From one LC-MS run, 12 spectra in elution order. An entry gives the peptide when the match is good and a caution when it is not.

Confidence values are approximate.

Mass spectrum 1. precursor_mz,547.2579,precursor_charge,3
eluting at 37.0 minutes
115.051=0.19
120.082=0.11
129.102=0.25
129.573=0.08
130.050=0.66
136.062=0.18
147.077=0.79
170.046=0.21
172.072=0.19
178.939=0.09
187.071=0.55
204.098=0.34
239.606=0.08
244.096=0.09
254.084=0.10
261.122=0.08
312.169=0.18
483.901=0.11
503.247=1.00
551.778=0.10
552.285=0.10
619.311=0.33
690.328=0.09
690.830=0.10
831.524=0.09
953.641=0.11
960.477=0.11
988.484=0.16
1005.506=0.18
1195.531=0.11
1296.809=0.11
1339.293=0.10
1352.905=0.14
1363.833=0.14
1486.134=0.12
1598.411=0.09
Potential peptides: {"KGGNFGGRSSGPYGGGGQ": "fairly high, 90%"}
Modifications: none
Elemental formula: C68H102N24O24
Precursor error: +1.2 ppm
Explained intensity: 61%
Cleavages seen: 5 of 17
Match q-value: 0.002
Neutral mass: 1638.752 Da
Peak annotations:
int. GG	115.051
F immonium	120.082
y1-NH3	130.050
y1	147.077
int. GN	172.072
y2-NH3	187.071
y2	204.098
y3-NH3	244.096
y3	261.122
b11++	503.247
b12++	551.778
b12++ M+1	552.285
b15++	690.328
b15++ M+1	690.830
b11	1005.506

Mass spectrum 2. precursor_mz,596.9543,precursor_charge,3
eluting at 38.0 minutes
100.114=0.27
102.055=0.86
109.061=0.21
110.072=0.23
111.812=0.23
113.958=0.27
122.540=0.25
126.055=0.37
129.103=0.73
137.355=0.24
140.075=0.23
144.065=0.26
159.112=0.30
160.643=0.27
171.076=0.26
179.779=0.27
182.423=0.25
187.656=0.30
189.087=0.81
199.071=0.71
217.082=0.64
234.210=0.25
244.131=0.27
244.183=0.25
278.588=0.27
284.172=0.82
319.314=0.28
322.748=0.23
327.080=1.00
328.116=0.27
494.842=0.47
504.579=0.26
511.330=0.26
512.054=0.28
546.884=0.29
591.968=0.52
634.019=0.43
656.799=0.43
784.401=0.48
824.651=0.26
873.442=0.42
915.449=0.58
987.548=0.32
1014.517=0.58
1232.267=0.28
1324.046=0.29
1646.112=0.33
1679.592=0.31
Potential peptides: {"ESESVDKVMDQKEHK": "fairly high, 90%"}
Modifications: none
Elemental formula: C73H121N21O29S
Precursor error: +2.8 ppm
Explained intensity: 37%
Cleavages seen: 5 of 14
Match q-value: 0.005
Protein's organism: Homo sapiens
Neutral mass: 1787.841 Da
Peak annotations:
a1	102.055
H immonium	110.072
y1-H2O	129.103
a2	189.087
b2-H2O	199.071
b2	217.082
y2	284.172
b3-H2O	328.116
y6	784.401
y7	915.449
y8	1014.517

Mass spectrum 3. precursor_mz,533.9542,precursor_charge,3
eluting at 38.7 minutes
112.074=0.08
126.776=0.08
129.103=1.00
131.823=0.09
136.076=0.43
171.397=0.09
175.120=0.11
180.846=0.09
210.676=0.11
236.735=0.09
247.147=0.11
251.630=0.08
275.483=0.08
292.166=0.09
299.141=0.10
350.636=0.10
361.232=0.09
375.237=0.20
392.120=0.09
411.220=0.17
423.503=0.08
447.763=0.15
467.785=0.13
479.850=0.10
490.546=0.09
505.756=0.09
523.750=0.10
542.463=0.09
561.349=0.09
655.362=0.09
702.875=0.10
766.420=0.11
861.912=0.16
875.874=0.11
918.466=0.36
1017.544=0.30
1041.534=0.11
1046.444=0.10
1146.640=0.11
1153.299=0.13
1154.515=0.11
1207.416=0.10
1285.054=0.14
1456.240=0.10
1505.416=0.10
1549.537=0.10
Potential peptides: {"KYYKVDENGKISR": "fairly high, 90%"}
Modifications: none
Elemental formula: C71H114N20O22
Precursor error: -0.6 ppm
Explained intensity: 23%
Cleavages seen: 5 of 12
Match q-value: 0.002
Protein's organism: Homo sapiens
Neutral mass: 1598.841 Da
Peak annotations:
Y immonium	136.076
y1	175.120
b2	292.166
y3	375.237
y8	918.466
y9	1017.544

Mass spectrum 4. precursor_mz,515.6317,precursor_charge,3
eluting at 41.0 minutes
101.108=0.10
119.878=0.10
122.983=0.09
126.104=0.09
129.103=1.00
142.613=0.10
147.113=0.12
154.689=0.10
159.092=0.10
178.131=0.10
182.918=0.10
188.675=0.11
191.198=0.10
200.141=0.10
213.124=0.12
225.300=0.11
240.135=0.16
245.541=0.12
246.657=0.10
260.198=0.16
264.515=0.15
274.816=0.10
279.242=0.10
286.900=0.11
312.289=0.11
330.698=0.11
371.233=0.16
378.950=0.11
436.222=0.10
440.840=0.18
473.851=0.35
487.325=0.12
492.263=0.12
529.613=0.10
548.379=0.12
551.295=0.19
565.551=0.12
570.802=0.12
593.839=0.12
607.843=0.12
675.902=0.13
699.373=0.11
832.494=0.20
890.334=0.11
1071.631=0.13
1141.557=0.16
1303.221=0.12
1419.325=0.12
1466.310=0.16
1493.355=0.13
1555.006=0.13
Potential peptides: no peptide assigned
Neutral mass: 1543.873 Da

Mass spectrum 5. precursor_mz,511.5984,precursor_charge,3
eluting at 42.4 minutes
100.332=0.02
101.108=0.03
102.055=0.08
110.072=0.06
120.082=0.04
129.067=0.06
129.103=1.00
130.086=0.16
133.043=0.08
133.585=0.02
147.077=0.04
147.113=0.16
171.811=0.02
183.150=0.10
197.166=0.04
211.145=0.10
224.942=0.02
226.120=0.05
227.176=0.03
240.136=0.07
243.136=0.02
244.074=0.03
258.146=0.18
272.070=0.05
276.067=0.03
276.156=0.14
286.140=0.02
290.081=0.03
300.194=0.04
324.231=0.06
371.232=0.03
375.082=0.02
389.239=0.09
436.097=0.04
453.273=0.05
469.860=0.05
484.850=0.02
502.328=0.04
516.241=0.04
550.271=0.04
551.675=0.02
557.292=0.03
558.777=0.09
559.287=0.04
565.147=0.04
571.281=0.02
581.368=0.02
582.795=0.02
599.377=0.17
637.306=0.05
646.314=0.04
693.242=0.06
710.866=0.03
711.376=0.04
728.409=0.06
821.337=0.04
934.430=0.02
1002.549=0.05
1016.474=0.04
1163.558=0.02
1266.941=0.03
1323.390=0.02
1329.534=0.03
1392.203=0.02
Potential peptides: {"QLQGCQMEILELK": "medium, 80%", "QLQGCQMEILLEK": "very low, 10%"}
Neutral mass: 1531.773 Da
Peak annotations (first sequence):
K immonium	101.108
E immonium	102.055
y1-H2O	129.103
y1-NH3	130.086
y1	147.113
y3-H2O	371.232
y3	389.239
y4	502.328
y11-H2O++	637.306
y11++	646.314
y10	1163.558

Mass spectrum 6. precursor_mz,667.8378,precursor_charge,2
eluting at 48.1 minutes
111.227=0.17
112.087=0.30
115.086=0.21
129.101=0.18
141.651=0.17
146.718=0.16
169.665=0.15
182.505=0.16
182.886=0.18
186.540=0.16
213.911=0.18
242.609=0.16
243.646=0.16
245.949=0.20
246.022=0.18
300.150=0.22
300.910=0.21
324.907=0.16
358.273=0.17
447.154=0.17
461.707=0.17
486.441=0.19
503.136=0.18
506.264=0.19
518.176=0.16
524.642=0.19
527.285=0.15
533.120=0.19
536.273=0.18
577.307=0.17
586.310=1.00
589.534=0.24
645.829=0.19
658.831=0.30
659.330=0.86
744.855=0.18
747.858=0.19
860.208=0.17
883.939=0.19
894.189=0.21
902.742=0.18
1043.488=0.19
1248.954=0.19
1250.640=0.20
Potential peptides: none found
Neutral mass: 1333.661 Da

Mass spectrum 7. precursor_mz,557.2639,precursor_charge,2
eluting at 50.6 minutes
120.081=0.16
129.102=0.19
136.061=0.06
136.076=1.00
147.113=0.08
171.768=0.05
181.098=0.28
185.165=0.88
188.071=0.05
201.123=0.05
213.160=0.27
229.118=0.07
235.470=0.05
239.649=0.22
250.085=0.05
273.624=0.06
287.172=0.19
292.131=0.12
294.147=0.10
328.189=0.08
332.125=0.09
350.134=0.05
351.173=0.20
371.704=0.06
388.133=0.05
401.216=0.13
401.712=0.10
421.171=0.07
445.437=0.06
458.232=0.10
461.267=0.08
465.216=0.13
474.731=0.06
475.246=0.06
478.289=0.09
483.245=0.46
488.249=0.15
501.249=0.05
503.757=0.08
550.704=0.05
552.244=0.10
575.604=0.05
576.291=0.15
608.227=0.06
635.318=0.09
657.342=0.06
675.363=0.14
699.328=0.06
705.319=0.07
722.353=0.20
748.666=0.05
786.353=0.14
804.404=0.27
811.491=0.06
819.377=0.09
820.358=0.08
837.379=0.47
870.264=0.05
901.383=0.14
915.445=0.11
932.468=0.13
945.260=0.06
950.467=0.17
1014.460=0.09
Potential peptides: {"VLDSFSNGM(ox)K": "high, 98%"}
Modifications: oxidation on M9
Elemental formula: C47H76N12O17S
Precursor error: -3.6 ppm
Explained intensity: 46%
Cleavages seen: 9 of 9
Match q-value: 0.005
Protein's organism: Bos taurus
Neutral mass: 1112.513 Da
Peak annotations:
F immonium	120.081
y1-H2O	129.102
y1	147.113
a2	185.165
b2	213.160
y3-CH4SO	287.172
y2	294.147
b3	328.189
int. DSF-H2O	332.125
int. DSF	350.134
y3	351.173
y4-CH4SO	401.216
y4	465.216
y5-CH4SO	488.249
y5	552.244
y6-CH4SO	635.318
y6	699.328
y7-CH4SO	722.353
y7	786.353
y8-CH4SO	837.379
y8	901.383
y9-CH4SO	950.467
y9	1014.460

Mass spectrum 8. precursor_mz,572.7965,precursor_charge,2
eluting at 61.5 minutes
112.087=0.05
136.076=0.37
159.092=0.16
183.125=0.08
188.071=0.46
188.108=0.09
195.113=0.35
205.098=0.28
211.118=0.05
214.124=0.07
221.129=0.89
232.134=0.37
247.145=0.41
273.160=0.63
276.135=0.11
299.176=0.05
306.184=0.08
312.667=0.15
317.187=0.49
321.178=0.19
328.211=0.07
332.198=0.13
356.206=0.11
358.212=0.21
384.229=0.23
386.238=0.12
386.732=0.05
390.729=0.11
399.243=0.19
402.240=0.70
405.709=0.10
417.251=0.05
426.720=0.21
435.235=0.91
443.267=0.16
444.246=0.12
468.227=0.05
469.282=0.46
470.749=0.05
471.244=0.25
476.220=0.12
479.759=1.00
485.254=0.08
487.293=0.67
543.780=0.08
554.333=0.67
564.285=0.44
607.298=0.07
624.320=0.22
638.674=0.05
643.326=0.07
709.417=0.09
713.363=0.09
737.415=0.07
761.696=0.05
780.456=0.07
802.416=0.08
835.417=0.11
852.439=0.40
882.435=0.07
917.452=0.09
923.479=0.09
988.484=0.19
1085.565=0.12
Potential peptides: {"RAQERIDAW": "high, 99%"}
Modifications: none
Elemental formula: C49H77N17O15
Precursor error: -0.1 ppm
Explained intensity: 28%
Cleavages seen: 7 of 8
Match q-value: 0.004
Protein's organism: Homo sapiens
Neutral mass: 1143.578 Da
Peak annotations:
R-NH3 immonium	112.087
W immonium	159.092
y1	205.098
b2-NH3	211.118
y2	276.135
b5-NH3++	312.667
b5++	321.178
a3	328.211
b3	356.206
b7-NH3++	426.720
b7++	435.235
b4-NH3	468.227
b8++	470.749
b4	485.254
precursor-NH3++	564.285
b5-NH3	624.320
y5-NH3	643.326
b6-NH3	737.415
b7-NH3	852.439
y7	917.452
b8-NH3	923.479
y8	988.484

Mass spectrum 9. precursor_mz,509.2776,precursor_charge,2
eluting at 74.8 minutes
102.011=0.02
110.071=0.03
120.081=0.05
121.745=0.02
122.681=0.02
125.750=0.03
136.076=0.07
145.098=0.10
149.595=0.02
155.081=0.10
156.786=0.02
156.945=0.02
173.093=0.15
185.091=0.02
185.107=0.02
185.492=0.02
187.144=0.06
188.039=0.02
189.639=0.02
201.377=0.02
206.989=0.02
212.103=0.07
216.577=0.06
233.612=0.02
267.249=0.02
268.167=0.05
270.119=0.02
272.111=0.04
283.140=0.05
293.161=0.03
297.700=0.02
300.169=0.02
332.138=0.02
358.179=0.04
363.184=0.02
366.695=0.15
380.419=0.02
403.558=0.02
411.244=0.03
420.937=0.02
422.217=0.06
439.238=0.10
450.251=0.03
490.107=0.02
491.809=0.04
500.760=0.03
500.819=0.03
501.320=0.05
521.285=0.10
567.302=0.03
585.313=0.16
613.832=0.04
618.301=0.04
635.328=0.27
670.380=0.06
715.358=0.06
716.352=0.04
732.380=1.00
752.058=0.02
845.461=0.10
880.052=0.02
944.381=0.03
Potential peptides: {"ATIPNARQF": "high, 99%"}
Modifications: none
Elemental formula: C45H72N14O13
Precursor error: +0.3 ppm
Explained intensity: 60%
Cleavages seen: 5 of 8
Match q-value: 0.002
Protein's organism: Homo sapiens
Neutral mass: 1016.541 Da
Peak annotations:
F immonium	120.081
a2	145.098
b2-H2O	155.081
b2	173.093
int. PN	212.103
b3-H2O	268.167
int. PNA	283.140
y6-NH3++	358.179
y6++	366.695
y3	450.251
y4	521.285
int. PNARQ	567.302
y5-NH3	618.301
y5	635.328
y6-NH3	715.358
y6	732.380
y7	845.461

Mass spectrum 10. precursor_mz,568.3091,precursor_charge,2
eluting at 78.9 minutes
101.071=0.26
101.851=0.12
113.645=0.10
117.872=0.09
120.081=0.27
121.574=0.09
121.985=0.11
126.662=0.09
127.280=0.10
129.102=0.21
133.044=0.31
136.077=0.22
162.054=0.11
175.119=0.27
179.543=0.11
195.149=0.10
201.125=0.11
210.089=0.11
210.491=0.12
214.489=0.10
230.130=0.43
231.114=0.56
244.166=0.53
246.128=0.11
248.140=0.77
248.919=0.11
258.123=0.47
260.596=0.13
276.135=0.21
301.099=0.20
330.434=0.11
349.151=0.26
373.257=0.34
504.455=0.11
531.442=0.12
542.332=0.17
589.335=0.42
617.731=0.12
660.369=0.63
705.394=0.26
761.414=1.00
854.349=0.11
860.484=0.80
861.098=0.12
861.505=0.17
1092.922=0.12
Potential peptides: {"QFVTATDVVR": "high, 99%"}
Modifications: none
Elemental formula: C50H82N14O16
Precursor error: +0.3 ppm
Explained intensity: 49%
Cleavages seen: 6 of 9
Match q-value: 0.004
Protein's organism: Homo sapiens
Neutral mass: 1134.604 Da
Peak annotations:
a1	101.071
F immonium	120.081
y1	175.119
int. VT	201.125
a2	248.140
b2-H2O	258.123
b2	276.135
y3	373.257
y5	589.335
y6	660.369
y7	761.414
y8	860.484

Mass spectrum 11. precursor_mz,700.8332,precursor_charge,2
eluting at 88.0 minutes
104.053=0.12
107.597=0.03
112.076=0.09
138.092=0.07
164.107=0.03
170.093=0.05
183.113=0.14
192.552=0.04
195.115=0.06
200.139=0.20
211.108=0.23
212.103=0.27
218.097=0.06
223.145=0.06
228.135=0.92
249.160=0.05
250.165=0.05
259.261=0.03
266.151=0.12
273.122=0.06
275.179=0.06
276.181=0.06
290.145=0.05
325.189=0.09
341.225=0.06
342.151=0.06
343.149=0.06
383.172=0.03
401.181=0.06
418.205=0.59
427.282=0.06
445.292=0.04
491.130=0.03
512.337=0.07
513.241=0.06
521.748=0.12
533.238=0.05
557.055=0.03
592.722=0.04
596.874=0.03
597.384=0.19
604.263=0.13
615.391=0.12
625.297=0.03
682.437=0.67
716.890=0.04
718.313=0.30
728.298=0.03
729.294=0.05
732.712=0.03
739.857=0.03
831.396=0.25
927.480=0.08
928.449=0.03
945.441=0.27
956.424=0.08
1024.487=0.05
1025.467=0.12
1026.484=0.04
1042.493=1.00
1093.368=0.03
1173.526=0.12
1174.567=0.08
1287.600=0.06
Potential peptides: no confident match
Neutral mass: 1399.652 Da

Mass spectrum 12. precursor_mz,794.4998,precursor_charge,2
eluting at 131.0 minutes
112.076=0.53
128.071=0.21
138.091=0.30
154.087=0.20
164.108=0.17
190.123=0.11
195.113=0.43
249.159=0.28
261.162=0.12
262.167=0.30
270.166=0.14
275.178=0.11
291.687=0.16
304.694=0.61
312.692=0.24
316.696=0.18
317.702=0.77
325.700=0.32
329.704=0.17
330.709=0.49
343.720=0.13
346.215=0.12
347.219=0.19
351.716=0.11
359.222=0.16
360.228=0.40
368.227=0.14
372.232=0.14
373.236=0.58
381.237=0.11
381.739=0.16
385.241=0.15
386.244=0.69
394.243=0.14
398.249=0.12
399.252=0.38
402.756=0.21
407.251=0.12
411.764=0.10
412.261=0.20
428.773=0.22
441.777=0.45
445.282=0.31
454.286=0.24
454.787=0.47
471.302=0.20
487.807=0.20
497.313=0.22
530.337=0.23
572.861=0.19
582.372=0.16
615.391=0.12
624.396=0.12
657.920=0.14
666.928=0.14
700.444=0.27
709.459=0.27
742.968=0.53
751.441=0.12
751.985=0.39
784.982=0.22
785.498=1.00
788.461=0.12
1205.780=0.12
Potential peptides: unassigned
Neutral mass: 1586.985 Da

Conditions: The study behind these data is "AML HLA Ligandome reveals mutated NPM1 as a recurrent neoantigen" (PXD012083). The specimen is from Homo sapiens. Experimental condition: material: peripheral blood mononuclear cells; clinical group: acute myeloid leukemia; extract: HLA-bound peptides (immunoprecipitation). Protease digestion: not performed. Fragment ions were generated by HCD.